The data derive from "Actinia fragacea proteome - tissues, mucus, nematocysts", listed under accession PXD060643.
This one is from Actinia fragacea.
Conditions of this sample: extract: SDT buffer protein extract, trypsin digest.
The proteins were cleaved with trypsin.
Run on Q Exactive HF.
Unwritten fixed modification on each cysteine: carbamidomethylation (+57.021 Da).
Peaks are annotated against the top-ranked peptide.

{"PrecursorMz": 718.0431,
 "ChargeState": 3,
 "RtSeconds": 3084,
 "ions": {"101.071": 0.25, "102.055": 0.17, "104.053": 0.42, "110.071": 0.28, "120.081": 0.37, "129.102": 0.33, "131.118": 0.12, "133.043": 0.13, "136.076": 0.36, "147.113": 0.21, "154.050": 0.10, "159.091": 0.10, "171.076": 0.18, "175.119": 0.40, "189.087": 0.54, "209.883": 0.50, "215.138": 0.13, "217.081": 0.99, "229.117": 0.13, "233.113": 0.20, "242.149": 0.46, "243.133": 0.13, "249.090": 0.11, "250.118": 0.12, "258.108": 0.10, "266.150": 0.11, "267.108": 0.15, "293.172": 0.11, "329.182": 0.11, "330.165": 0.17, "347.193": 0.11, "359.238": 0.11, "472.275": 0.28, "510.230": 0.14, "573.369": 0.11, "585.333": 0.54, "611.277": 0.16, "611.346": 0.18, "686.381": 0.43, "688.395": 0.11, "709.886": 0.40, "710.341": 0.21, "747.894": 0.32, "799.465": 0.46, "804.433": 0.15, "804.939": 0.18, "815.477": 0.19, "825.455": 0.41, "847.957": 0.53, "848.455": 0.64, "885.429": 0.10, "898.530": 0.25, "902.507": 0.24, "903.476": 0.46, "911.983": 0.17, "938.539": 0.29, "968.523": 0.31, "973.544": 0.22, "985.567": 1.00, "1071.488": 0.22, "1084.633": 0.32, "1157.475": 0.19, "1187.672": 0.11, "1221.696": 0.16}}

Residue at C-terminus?
Arginine, symbol R.

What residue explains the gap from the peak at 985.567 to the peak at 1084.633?
The gap is 99.066, which matches valine (V), residue mass 99.068.

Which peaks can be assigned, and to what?
101.071  imm(Q)
102.055  imm(E)
110.071  imm(H)
175.119  y(1)
189.087  a(2)
215.138  IT internal
217.081  b(2)
242.149  LQ internal
243.133  EL internal
267.108  EH internal
293.172  y(5)++
329.182  LQS internal
330.165  b(3)
359.238  y(3)
585.333  y(5)
611.346  y(11)++
686.381  y(6)
747.894  y(14)++
799.465  y(7)
804.433  y(15)++
804.939  y(15)++ M+1
847.957  y(16)++
848.455  y(16)++ M+1
898.530  y(8)
903.476  y(17)-NH3++
911.983  y(17)++
968.523  y(18)++
985.567  y(9)
1084.633  y(10)
1221.696  y(11)

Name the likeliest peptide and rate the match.
SELQSLSGEHVSVITPEAIR [0.99]

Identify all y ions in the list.
y1, y3, y5, y6, y7, y8, y9, y10, y11, y14, y15, y16, y17 and y18.

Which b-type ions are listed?
b2 and b3.